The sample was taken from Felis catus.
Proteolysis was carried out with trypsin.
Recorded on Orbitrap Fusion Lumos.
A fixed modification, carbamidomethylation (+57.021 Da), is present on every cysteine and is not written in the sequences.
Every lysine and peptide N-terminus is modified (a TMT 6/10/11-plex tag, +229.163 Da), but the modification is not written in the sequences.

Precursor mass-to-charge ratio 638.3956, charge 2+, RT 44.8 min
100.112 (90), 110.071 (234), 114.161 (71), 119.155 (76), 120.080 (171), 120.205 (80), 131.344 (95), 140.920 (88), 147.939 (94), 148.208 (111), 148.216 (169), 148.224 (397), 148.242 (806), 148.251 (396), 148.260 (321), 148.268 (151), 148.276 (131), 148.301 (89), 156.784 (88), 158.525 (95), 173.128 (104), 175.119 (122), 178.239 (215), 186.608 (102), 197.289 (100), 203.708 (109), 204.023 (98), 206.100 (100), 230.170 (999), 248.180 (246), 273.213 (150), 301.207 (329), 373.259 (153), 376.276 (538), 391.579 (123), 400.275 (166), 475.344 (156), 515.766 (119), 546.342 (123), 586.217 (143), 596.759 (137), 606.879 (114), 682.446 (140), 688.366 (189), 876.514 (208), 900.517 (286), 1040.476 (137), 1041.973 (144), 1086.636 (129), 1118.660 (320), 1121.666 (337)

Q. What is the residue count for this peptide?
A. Its length is 7 residues.

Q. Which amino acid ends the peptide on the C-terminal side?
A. Lysine (K)

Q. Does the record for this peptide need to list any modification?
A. Nope.

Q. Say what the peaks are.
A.
230.170	intact tag
273.213	a1
301.207	b1
376.276	y1
400.275	b2
475.344	y2
688.366	b4
876.514	y5
900.517	b6

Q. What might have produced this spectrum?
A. AVCQLVK (0.95)

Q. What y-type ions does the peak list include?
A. y1, y2 and y5.

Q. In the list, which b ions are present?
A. b1, b2, b4 and b6.